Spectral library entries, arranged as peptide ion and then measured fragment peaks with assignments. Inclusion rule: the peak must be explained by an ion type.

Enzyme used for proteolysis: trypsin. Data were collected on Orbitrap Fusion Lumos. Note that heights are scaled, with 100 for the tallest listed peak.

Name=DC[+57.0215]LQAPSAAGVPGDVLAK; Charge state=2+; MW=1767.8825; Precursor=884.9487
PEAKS
699.402 (100) y7
1181.650 (53) y13
276.064 (52) b2
389.148 (19) b3
588.242 (17) b5
369.176 (14) int. VPGD
483.256 (13) int. PSAAGV
855.490 (13) y9
1252.693 (11) y14
270.108 (11) int. PGD
482.259 (11) int. PGDVL
926.533 (10) y10
553.299 (9) int. PGDVLA
517.206 (9) b4
430.302 (7) y4
331.234 (7) y3
242.149 (7) int. LQ
248.070 (6) a2
1084.597 (6) y12
997.567 (5) y11
384.190 (5) int. QAPS
681.394 (5) y7-H2O
327.166 (4) int. APSA
798.475 (4) y8
218.149 (4) y2
200.102 (4) int. QA
256.130 (4) int. APS
313.186 (4) int. LQA
402.177 (3) int. C[+57.0215]LQ
571.217 (3) b5-NH3
238.117 (3) int. APS-H2O
129.102 (3) y1-H2O
147.112 (2) y1
371.139 (2) b3-H2O
570.234 (2) b5-H2O
159.076 (2) int. SA
1163.629 (2) y13-H2O
Estimated probability: 0.99

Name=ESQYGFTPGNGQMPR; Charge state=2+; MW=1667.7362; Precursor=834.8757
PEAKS
856.406 (100) y8
1161.543 (41) y11
957.454 (34) y9
327.129 (18) b3-H2O
101.071 (14) imm(Q)
1324.611 (13) y12
1104.521 (11) y10
839.384 (9) y8-NH3
272.171 (9) y2
345.139 (6) b3
120.080 (6) imm(F)
216.097 (6) int. SQ
547.210 (5) b5-H2O
588.292 (4) y5
175.119 (4) y1
136.075 (4) imm(Y)
759.354 (4) y7
403.211 (4) y3
454.205 (3) int. PGNGQ
198.087 (3) int. SQ-H2O
428.707 (3) y8(2+)
490.193 (3) b4-H2O
199.071 (2) b2-H2O
255.144 (2) y2-NH3
469.206 (2) int. YGFT
940.428 (2) y9-NH3
1143.531 (2) y11-H2O
221.092 (2) int. YG
702.328 (2) y6
292.127 (2) int. QY
264.132 (2) int. QY-CO
102.055 (2) a1
306.144 (2) int. GFT
368.159 (2) int. YGF
249.120 (2) int. FT
585.245 (2) int. PGNGQM
177.101 (2) int. GF-CO
205.098 (2) int. GF
939.450 (2) y9-H2O
1307.582 (2) y12-NH3
269.124 (1) int. PGN
718.330 (1) y13-NH3(2+)
Estimated probability: 0.99

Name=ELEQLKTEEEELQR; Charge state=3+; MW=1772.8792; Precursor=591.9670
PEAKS
1033.475 (100) y8
215.139 (65) a2
1161.574 (64) y9
1384.692 (62) y11-H2O
674.343 (54) y5
545.303 (50) y4
102.055 (46) a1
416.261 (45) y3
803.388 (42) y6
1531.752 (40) y12
932.430 (36) y7
1513.747 (35) y12-H2O
1274.658 (32) y10
225.123 (30) b2-H2O
1143.552 (22) y9-H2O
240.097 (21) int. EQ-H2O
303.176 (20) y2
258.107 (20) int. EQ
175.119 (20) y1
354.164 (19) b3-H2O
1015.475 (18) y8-H2O
371.190 (14) int. LEQ
482.221 (14) b4-H2O
242.185 (13) int. LK
243.134 (11) b2
353.182 (10) int. LEQ-H2O
1256.638 (10) y10-H2O
286.150 (10) y2-NH3
656.338 (10) y5-H2O
231.097 (8) int. TE
101.070 (8) imm(Q)
595.309 (8) b5-H2O
953.486 (8) b8-H2O
914.422 (7) y7-H2O
701.857 (7) y11(2+)
259.091 (7) int. EE
241.080 (6) int. EE-H2O
242.148 (6) int. QL
527.294 (5) y4-H2O
785.373 (5) y6-H2O
824.453 (5) b7-H2O
399.236 (5) y3-NH3
Estimated probability: 0.99

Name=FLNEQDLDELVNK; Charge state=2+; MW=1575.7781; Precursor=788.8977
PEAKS
233.164 (100) a2
120.081 (93) imm(F)
261.157 (89) b2
129.102 (29) y1-H2O
147.113 (27) y1
945.492 (25) y8
360.222 (24) y3
717.373 (24) y6
1073.539 (22) y9
1056.509 (22) y9-NH3
473.311 (21) y4
375.201 (21) b3
1316.622 (18) b11
602.348 (17) y5
Estimated probability: 0.99